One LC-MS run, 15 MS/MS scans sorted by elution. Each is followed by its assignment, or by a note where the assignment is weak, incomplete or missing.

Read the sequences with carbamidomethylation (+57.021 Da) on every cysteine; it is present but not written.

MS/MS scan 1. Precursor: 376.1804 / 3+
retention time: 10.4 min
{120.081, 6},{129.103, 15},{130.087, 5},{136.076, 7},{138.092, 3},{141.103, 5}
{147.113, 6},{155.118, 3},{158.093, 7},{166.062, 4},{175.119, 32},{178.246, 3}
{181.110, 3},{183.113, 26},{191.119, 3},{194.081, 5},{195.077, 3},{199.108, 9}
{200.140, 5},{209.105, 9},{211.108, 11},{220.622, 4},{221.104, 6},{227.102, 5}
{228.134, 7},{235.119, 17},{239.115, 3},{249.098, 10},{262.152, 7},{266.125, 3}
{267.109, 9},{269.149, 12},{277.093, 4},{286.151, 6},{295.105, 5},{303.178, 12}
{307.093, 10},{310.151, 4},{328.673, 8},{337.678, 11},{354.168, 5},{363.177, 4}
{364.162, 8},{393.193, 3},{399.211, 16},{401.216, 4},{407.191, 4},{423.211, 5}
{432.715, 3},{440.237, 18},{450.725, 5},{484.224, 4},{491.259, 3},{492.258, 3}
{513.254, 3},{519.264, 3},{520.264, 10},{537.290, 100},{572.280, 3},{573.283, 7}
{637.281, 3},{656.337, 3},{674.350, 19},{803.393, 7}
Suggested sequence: LGQGEEHSGGR (0.35)
Fragment ions:
{120.081, 6} unknown,{129.103, 15} unknown,{130.087, 5} unknown,{136.076, 7} unknown,{138.092, 3} unknown,{141.103, 5} unknown
{147.113, 6} unknown,{155.118, 3} unknown,{158.093, 7} y1-17,{166.062, 4} unknown,{175.119, 32} y1,{178.246, 3} unknown
{181.110, 3} unknown,{183.113, 26} unknown,{191.119, 3} unknown,{194.081, 5} unknown,{195.077, 3} unknown,{199.108, 9} unknown
{200.140, 5} unknown,{209.105, 9} unknown,{211.108, 11} unknown,{220.622, 4} unknown,{221.104, 6} unknown,{227.102, 5} unknown
{228.134, 7} unknown,{235.119, 17} unknown,{239.115, 3} unknown,{249.098, 10} unknown,{262.152, 7} unknown,{266.125, 3} unknown
{267.109, 9} unknown,{269.149, 12} unknown,{277.093, 4} unknown,{286.151, 6} unknown,{295.105, 5} unknown,{303.178, 12} unknown
{307.093, 10} unknown,{310.151, 4} unknown,{328.673, 8} unknown,{337.678, 11} unknown,{354.168, 5} unknown,{363.177, 4} unknown
{364.162, 8} unknown,{393.193, 3} unknown,{399.211, 16} unknown,{401.216, 4} unknown,{407.191, 4} unknown,{423.211, 5} unknown
{432.715, 3} unknown,{440.237, 18} unknown,{450.725, 5} unknown,{484.224, 4} unknown,{491.259, 3} unknown,{492.258, 3} unknown
{513.254, 3} y5,{519.264, 3} unknown,{520.264, 10} unknown,{537.290, 100} unknown,{572.280, 3} unknown,{573.283, 7} unknown
{637.281, 3} unknown,{656.337, 3} unknown,{674.350, 19} unknown,{803.393, 7} unknown

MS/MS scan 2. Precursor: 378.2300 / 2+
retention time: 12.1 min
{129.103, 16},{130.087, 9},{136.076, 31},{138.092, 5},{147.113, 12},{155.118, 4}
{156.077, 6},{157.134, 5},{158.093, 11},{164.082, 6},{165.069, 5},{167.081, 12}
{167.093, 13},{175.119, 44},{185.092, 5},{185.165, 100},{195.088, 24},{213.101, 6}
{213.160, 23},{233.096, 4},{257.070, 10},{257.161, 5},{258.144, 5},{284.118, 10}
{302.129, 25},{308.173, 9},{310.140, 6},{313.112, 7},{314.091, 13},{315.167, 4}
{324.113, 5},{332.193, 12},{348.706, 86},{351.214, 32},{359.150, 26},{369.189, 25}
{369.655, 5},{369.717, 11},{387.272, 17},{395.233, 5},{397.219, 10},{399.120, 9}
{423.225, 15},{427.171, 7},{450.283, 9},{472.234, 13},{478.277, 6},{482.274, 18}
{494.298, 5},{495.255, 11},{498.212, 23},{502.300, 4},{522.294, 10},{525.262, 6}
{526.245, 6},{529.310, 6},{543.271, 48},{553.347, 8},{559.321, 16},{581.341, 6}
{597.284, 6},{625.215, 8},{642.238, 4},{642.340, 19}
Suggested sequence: not identified

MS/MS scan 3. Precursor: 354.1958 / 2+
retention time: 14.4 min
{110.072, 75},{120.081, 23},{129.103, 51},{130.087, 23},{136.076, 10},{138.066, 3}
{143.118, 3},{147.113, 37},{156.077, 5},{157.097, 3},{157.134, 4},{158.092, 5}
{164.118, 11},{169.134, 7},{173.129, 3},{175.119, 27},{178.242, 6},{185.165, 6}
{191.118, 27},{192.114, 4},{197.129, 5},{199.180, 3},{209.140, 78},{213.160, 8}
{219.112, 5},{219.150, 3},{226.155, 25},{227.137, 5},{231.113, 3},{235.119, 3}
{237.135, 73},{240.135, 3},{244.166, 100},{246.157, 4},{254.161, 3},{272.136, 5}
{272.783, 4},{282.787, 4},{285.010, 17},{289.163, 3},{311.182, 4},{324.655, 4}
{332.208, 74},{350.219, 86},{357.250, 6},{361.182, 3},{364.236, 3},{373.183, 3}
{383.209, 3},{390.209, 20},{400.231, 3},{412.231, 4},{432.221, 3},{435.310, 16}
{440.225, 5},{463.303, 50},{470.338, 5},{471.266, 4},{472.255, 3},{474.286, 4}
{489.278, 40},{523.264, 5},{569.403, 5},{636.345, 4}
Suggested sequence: no confident match

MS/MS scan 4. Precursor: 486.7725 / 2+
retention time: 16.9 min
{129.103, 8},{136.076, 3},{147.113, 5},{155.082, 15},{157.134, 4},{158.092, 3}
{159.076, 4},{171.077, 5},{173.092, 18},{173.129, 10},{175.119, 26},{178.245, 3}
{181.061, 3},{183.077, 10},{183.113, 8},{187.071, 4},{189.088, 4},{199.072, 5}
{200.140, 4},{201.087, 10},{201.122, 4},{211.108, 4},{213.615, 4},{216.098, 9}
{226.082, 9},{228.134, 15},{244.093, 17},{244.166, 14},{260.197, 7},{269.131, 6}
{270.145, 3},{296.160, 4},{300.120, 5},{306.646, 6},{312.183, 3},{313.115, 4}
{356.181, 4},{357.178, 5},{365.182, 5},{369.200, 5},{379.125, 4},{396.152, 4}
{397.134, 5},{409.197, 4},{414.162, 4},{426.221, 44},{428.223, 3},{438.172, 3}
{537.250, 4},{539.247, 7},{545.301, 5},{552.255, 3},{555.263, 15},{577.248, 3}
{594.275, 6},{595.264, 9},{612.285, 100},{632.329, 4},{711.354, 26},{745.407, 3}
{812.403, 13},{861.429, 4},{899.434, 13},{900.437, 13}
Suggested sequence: QVISPETAK (0.75)
Fragment ions:
{129.103, 8} y1-18,{136.076, 3} unknown,{147.113, 5} y1,{155.082, 15} unknown,{157.134, 4} unknown,{158.092, 3} unknown
{159.076, 4} unknown,{171.077, 5} unknown,{173.092, 18} unknown,{173.129, 10} unknown,{175.119, 26} unknown,{178.245, 3} unknown
{181.061, 3} unknown,{183.077, 10} unknown,{183.113, 8} unknown,{187.071, 4} unknown,{189.088, 4} unknown,{199.072, 5} unknown
{200.140, 4} a2,{201.087, 10} unknown,{201.122, 4} y2-17,{211.108, 4} b2-17,{213.615, 4} unknown,{216.098, 9} unknown
{226.082, 9} unknown,{228.134, 15} b2,{244.093, 17} unknown,{244.166, 14} unknown,{260.197, 7} unknown,{269.131, 6} unknown
{270.145, 3} unknown,{296.160, 4} unknown,{300.120, 5} unknown,{306.646, 6} unknown,{312.183, 3} unknown,{313.115, 4} unknown
{356.181, 4} unknown,{357.178, 5} unknown,{365.182, 5} unknown,{369.200, 5} unknown,{379.125, 4} unknown,{396.152, 4} unknown
{397.134, 5} unknown,{409.197, 4} unknown,{414.162, 4} unknown,{426.221, 44} unknown,{428.223, 3} unknown,{438.172, 3} unknown
{537.250, 4} unknown,{539.247, 7} unknown,{545.301, 5} y5,{552.255, 3} unknown,{555.263, 15} unknown,{577.248, 3} unknown
{594.275, 6} unknown,{595.264, 9} unknown,{612.285, 100} unknown,{632.329, 4} y6,{711.354, 26} unknown,{745.407, 3} y7
{812.403, 13} unknown,{861.429, 4} unknown,{899.434, 13} unknown,{900.437, 13} unknown
Probably mixed in: EALNESTVGEGGHR/3 at m/z 485.90, with 175.119 = y1; 201.087 = b2; 369.200 = y3; 426.221 = y4; 555.263 = y5; 612.285 = y6; 711.354 = y7; 812.403 = y8; 899.434 = y9

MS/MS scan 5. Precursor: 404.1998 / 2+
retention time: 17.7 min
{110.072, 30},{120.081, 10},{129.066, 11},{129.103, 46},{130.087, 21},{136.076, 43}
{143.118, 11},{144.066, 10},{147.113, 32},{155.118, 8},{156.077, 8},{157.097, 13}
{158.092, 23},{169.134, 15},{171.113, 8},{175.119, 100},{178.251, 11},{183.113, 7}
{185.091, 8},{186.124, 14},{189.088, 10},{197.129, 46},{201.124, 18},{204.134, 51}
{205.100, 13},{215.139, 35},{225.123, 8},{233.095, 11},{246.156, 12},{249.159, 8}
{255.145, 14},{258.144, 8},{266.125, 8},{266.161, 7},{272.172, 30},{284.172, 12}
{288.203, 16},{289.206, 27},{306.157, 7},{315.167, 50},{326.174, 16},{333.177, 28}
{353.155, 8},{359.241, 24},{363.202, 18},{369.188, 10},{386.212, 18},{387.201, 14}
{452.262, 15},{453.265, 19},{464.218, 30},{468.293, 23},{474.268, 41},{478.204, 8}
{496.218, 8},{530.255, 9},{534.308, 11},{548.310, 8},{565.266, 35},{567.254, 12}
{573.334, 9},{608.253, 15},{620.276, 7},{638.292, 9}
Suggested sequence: ELTMEGK (0.90)
Mods: none
Elemental formula: C33H58N8O13S
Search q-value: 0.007
Residues the ladder does not order: E1-L2
Fragment ions:
{110.072, 30} unknown,{120.081, 10} unknown,{129.066, 11} unknown,{129.103, 46} y1-18,{130.087, 21} y1-17,{136.076, 43} unknown
{143.118, 11} unknown,{144.066, 10} unknown,{147.113, 32} y1,{155.118, 8} unknown,{156.077, 8} unknown,{157.097, 13} unknown
{158.092, 23} unknown,{169.134, 15} unknown,{171.113, 8} unknown,{175.119, 100} unknown,{178.251, 11} unknown,{183.113, 7} unknown
{185.091, 8} unknown,{186.124, 14} y2-18,{189.088, 10} unknown,{197.129, 46} unknown,{201.124, 18} unknown,{204.134, 51} y2
{205.100, 13} unknown,{215.139, 35} a2,{225.123, 8} b2-18,{233.095, 11} unknown,{246.156, 12} unknown,{249.159, 8} unknown
{255.145, 14} unknown,{258.144, 8} unknown,{266.125, 8} unknown,{266.161, 7} unknown,{272.172, 30} unknown,{284.172, 12} unknown
{288.203, 16} unknown,{289.206, 27} unknown,{306.157, 7} unknown,{315.167, 50} y3-18,{326.174, 16} b3-18,{333.177, 28} y3
{353.155, 8} unknown,{359.241, 24} unknown,{363.202, 18} unknown,{369.188, 10} unknown,{386.212, 18} unknown,{387.201, 14} unknown
{452.262, 15} unknown,{453.265, 19} unknown,{464.218, 30} y4,{468.293, 23} unknown,{474.268, 41} unknown,{478.204, 8} unknown
{496.218, 8} unknown,{530.255, 9} unknown,{534.308, 11} unknown,{548.310, 8} unknown,{565.266, 35} y5,{567.254, 12} unknown
{573.334, 9} unknown,{608.253, 15} unknown,{620.276, 7} unknown,{638.292, 9} unknown
Probably mixed in: AGHTEAAVDLAR/3 at m/z 404.21, with 129.066 = b2; 175.119 = y1; 246.156 = y2; 266.125 = b3; 359.241 = y3; 474.268 = y4; 496.218 = b5; 567.254 = b6; 573.334 = y5; 638.292 = b7

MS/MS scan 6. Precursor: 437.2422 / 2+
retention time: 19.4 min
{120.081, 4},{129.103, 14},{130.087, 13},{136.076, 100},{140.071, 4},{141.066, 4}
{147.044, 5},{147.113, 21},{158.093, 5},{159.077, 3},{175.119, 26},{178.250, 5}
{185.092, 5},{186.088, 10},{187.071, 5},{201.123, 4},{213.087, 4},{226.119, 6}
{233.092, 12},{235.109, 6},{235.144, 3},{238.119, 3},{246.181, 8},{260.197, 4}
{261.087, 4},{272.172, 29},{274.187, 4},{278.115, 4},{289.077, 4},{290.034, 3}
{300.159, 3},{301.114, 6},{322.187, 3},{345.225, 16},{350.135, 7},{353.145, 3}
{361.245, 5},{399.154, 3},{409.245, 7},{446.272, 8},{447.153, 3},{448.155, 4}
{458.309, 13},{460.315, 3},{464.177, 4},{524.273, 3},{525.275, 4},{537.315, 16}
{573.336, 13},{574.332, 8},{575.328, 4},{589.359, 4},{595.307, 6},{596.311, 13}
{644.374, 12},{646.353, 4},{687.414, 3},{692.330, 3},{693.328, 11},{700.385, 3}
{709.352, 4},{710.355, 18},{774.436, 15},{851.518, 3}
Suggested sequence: GELQAVTR (0.70)
Fragment ions:
{120.081, 4} unknown,{129.103, 14} unknown,{130.087, 13} unknown,{136.076, 100} unknown,{140.071, 4} unknown,{141.066, 4} unknown
{147.044, 5} unknown,{147.113, 21} unknown,{158.093, 5} y1-17,{159.077, 3} a2,{175.119, 26} y1,{178.250, 5} unknown
{185.092, 5} unknown,{186.088, 10} unknown,{187.071, 5} b2,{201.123, 4} unknown,{213.087, 4} unknown,{226.119, 6} unknown
{233.092, 12} unknown,{235.109, 6} unknown,{235.144, 3} unknown,{238.119, 3} unknown,{246.181, 8} unknown,{260.197, 4} unknown
{261.087, 4} unknown,{272.172, 29} unknown,{274.187, 4} unknown,{278.115, 4} unknown,{289.077, 4} unknown,{290.034, 3} unknown
{300.159, 3} unknown,{301.114, 6} unknown,{322.187, 3} unknown,{345.225, 16} unknown,{350.135, 7} unknown,{353.145, 3} unknown
{361.245, 5} unknown,{399.154, 3} unknown,{409.245, 7} unknown,{446.272, 8} y4,{447.153, 3} unknown,{448.155, 4} unknown
{458.309, 13} unknown,{460.315, 3} unknown,{464.177, 4} unknown,{524.273, 3} unknown,{525.275, 4} unknown,{537.315, 16} unknown
{573.336, 13} unknown,{574.332, 8} y5,{575.328, 4} unknown,{589.359, 4} unknown,{595.307, 6} unknown,{596.311, 13} unknown
{644.374, 12} unknown,{646.353, 4} unknown,{687.414, 3} y6,{692.330, 3} unknown,{693.328, 11} unknown,{700.385, 3} unknown
{709.352, 4} unknown,{710.355, 18} unknown,{774.436, 15} unknown,{851.518, 3} unknown
Probably mixed in: YNADYVK/2 at m/z 436.71, with 147.113 = y1; 246.181 = y2; 278.115 = b2; 409.245 = y3; 464.177 = b4; 524.273 = y4; 595.307 = y5; 709.352 = y6

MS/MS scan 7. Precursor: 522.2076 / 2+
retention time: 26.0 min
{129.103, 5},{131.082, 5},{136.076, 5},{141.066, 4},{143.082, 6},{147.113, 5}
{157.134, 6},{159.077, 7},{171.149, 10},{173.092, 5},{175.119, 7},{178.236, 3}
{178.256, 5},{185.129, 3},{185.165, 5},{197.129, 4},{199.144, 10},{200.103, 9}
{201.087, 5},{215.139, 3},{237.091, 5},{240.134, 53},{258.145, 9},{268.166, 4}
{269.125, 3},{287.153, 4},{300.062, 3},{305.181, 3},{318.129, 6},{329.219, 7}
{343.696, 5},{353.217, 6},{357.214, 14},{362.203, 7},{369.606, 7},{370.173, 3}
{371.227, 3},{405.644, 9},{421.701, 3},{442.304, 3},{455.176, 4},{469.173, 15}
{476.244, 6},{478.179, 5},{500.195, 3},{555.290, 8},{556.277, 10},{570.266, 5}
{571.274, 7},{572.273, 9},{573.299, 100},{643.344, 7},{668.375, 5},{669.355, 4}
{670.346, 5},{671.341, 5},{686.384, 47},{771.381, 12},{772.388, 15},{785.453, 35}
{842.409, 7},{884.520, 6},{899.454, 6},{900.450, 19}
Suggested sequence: unidentified
A peptide near this m/z would explain some peaks: GTVVLPNGTGK/2 at m/z 521.80, with 147.113 = y1; 159.077 = b2; 258.145 = b3; 305.181 = y3; 357.214 = b4; 362.203 = y4; 476.244 = y5; 573.299 = y6; 686.384 = y7; 785.453 = y8; 884.520 = y9

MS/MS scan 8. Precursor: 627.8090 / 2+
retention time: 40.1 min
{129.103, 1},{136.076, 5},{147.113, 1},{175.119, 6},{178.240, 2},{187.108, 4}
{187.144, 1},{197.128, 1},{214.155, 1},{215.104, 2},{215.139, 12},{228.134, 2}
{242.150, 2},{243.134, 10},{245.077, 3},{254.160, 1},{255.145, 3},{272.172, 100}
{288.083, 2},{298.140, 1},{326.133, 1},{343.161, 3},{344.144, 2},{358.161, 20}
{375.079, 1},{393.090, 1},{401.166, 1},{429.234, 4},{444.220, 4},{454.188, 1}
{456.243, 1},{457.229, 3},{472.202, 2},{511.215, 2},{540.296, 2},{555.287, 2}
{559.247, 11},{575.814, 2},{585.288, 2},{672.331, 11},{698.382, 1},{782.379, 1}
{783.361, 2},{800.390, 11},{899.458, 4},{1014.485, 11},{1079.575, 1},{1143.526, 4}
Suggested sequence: no peptide assigned

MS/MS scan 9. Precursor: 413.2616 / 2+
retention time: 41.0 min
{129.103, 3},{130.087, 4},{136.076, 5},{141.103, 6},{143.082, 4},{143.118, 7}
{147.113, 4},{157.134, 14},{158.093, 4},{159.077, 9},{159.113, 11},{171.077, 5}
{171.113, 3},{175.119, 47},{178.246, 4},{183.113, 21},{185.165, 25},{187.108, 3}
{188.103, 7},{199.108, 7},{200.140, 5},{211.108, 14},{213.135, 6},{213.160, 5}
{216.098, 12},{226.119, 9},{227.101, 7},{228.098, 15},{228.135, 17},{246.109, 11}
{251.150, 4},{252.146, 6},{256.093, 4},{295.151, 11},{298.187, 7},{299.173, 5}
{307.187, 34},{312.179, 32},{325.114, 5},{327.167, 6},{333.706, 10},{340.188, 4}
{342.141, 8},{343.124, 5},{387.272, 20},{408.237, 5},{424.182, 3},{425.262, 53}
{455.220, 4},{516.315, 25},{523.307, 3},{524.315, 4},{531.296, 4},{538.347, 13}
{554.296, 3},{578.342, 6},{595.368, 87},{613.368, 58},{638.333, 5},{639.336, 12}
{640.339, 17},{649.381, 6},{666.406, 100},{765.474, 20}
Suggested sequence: LVPELVR (0.55)
Fragment ions:
{129.103, 3} unknown,{130.087, 4} unknown,{136.076, 5} unknown,{141.103, 6} unknown,{143.082, 4} unknown,{143.118, 7} unknown
{147.113, 4} unknown,{157.134, 14} unknown,{158.093, 4} y1-17,{159.077, 9} unknown,{159.113, 11} unknown,{171.077, 5} unknown
{171.113, 3} unknown,{175.119, 47} y1,{178.246, 4} unknown,{183.113, 21} unknown,{185.165, 25} a2,{187.108, 3} unknown
{188.103, 7} unknown,{199.108, 7} unknown,{200.140, 5} unknown,{211.108, 14} unknown,{213.135, 6} unknown,{213.160, 5} b2
{216.098, 12} unknown,{226.119, 9} unknown,{227.101, 7} unknown,{228.098, 15} unknown,{228.135, 17} unknown,{246.109, 11} unknown
{251.150, 4} unknown,{252.146, 6} unknown,{256.093, 4} unknown,{295.151, 11} unknown,{298.187, 7} unknown,{299.173, 5} unknown
{307.187, 34} y5^2+,{312.179, 32} unknown,{325.114, 5} unknown,{327.167, 6} unknown,{333.706, 10} unknown,{340.188, 4} internal PEL
{342.141, 8} unknown,{343.124, 5} unknown,{387.272, 20} y3,{408.237, 5} unknown,{424.182, 3} unknown,{425.262, 53} unknown
{455.220, 4} unknown,{516.315, 25} y4,{523.307, 3} unknown,{524.315, 4} unknown,{531.296, 4} unknown,{538.347, 13} unknown
{554.296, 3} unknown,{578.342, 6} unknown,{595.368, 87} unknown,{613.368, 58} y5,{638.333, 5} unknown,{639.336, 12} unknown
{640.339, 17} unknown,{649.381, 6} unknown,{666.406, 100} unknown,{765.474, 20} unknown
Probably mixed in: LNTGSVAGIIHR/3 at m/z 413.24, with 228.135 = b2; 312.179 = y2; 425.262 = y3; 538.347 = y4; 595.368 = y5; 666.406 = y6; 765.474 = y7

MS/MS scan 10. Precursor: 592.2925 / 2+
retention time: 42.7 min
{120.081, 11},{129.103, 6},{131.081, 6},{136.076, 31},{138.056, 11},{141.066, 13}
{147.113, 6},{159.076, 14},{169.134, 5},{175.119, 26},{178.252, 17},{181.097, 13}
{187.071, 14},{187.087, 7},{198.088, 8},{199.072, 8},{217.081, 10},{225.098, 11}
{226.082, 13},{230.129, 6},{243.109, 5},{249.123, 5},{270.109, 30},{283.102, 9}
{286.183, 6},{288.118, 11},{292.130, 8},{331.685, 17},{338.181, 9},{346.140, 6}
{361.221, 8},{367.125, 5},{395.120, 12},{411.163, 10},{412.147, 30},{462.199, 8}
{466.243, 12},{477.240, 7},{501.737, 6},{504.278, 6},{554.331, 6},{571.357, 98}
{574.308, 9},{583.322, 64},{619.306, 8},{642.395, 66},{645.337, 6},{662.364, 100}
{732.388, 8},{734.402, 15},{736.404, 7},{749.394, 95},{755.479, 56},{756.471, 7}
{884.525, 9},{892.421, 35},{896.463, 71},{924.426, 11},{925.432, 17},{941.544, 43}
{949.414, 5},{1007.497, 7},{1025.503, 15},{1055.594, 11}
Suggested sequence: EGTFTSTERR (0.25)
Fragment ions:
{120.081, 11} F immonium,{129.103, 6} unknown,{131.081, 6} unknown,{136.076, 31} unknown,{138.056, 11} unknown,{141.066, 13} unknown
{147.113, 6} unknown,{159.076, 14} a2,{169.134, 5} unknown,{175.119, 26} y1,{178.252, 17} unknown,{181.097, 13} unknown
{187.071, 14} b2,{187.087, 7} unknown,{198.088, 8} unknown,{199.072, 8} unknown,{217.081, 10} unknown,{225.098, 11} unknown
{226.082, 13} unknown,{230.129, 6} unknown,{243.109, 5} unknown,{249.123, 5} unknown,{270.109, 30} b3-18,{283.102, 9} unknown
{286.183, 6} unknown,{288.118, 11} b3,{292.130, 8} unknown,{331.685, 17} unknown,{338.181, 9} unknown,{346.140, 6} unknown
{361.221, 8} unknown,{367.125, 5} unknown,{395.120, 12} unknown,{411.163, 10} unknown,{412.147, 30} unknown,{462.199, 8} unknown
{466.243, 12} unknown,{477.240, 7} unknown,{501.737, 6} unknown,{504.278, 6} unknown,{554.331, 6} unknown,{571.357, 98} unknown
{574.308, 9} unknown,{583.322, 64} unknown,{619.306, 8} unknown,{642.395, 66} unknown,{645.337, 6} unknown,{662.364, 100} unknown
{732.388, 8} unknown,{734.402, 15} unknown,{736.404, 7} unknown,{749.394, 95} y6,{755.479, 56} unknown,{756.471, 7} unknown
{884.525, 9} unknown,{892.421, 35} unknown,{896.463, 71} y7,{924.426, 11} unknown,{925.432, 17} unknown,{941.544, 43} unknown
{949.414, 5} unknown,{1007.497, 7} unknown,{1025.503, 15} unknown,{1055.594, 11} unknown
Probably mixed in: QNGELAPLSVR/2 at m/z 592.33, with 243.109 = b2; 361.221 = y3; 571.357 = y5; 642.395 = y6; 755.479 = y7; 884.525 = y8; 941.544 = y9

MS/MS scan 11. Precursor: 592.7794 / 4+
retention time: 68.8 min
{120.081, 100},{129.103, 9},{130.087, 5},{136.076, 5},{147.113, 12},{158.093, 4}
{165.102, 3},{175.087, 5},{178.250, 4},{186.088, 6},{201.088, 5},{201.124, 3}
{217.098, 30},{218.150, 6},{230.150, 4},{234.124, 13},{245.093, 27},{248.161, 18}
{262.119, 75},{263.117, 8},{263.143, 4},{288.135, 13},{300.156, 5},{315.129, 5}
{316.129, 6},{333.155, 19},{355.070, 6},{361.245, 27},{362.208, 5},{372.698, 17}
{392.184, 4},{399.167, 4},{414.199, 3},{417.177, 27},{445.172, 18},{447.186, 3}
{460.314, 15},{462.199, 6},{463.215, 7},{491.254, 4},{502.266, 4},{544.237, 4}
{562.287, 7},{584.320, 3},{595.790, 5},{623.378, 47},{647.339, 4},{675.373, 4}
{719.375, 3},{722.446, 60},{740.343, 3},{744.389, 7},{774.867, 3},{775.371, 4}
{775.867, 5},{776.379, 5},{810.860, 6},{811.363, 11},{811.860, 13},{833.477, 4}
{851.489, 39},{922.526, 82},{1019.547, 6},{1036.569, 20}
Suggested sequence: not identified
A peptide near this m/z would explain some peaks: FNAEVYVLTK/2 at m/z 592.32, with 147.113 = y1; 248.161 = y2; 262.119 = b2; 333.155 = b3; 361.245 = y3; 460.314 = y4; 462.199 = b4; 623.378 = y5; 722.446 = y6; 851.489 = y7; 922.526 = y8; 1036.569 = y9

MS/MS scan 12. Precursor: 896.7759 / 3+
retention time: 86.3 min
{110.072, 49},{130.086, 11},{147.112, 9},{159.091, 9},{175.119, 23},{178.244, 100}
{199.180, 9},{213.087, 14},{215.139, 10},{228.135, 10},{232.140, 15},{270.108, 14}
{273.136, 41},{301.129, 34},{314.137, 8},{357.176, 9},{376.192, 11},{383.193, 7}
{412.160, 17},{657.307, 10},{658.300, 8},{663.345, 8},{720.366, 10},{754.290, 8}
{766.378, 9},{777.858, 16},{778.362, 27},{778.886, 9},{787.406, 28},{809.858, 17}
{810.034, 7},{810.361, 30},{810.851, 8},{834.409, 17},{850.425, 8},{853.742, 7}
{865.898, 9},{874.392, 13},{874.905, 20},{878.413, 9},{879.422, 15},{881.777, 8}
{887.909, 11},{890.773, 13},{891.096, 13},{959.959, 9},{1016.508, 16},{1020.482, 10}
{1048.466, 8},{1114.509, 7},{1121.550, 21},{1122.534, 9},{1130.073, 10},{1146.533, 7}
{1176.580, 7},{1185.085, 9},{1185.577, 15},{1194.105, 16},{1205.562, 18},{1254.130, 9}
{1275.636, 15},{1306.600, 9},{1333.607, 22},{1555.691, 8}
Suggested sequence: no peptide assigned

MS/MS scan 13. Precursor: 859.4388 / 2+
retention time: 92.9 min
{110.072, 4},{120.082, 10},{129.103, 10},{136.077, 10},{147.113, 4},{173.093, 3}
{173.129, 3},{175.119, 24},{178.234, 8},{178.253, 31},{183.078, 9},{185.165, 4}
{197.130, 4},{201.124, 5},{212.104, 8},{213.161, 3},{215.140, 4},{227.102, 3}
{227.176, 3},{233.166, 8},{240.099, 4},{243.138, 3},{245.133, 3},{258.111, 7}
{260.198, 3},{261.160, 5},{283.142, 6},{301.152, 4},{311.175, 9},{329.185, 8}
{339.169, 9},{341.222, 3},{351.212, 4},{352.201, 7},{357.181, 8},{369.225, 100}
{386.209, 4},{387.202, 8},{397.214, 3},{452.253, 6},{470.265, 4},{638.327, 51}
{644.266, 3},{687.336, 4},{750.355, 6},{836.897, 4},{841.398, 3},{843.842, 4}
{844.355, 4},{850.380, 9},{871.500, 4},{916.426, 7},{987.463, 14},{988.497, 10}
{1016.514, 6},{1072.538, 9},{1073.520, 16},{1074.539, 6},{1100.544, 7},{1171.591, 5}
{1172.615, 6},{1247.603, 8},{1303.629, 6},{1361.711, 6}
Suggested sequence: none found
A peptide near this m/z would explain some peaks: EAGVLFIAYDPGDPPR/2 at m/z 858.94, with 175.119 = y1; 369.225 = y3; 470.265 = b5; 638.327 = y6; 1100.544 = y10; 1247.603 = y11

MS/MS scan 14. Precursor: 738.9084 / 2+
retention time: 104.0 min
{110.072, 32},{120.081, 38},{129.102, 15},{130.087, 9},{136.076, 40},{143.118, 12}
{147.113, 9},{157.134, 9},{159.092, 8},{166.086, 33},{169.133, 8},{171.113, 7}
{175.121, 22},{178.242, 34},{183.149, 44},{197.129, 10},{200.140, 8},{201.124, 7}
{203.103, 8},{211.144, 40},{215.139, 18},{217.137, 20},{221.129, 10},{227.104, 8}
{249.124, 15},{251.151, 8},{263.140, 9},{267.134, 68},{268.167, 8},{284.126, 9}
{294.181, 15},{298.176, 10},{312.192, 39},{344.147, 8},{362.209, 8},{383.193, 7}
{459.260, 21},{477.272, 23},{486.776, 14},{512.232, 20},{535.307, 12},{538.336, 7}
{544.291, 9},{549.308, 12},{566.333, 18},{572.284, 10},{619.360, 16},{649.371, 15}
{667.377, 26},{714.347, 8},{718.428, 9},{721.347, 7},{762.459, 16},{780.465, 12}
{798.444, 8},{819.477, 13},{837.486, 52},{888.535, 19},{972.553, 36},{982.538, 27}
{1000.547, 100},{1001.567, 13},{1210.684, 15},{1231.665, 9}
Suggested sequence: no confident match

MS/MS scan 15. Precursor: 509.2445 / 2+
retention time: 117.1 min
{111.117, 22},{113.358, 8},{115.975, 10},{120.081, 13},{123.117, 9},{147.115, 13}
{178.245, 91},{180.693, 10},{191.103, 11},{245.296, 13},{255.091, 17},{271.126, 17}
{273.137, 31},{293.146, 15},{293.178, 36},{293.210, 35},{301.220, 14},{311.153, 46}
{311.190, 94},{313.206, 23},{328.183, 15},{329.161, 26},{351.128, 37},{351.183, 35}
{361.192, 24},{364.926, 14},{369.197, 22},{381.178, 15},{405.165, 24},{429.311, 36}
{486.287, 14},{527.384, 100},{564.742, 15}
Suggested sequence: no confident match

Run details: Biological source: Moorella thermoacetica ATCC 39073. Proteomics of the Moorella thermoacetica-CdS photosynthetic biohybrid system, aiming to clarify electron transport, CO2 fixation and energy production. Sample conditions: strain: ATCC 39073. The proteins had been digested by trypsin. MS instrument: Orbitrap Fusion Lumos | fragmentation: HCD.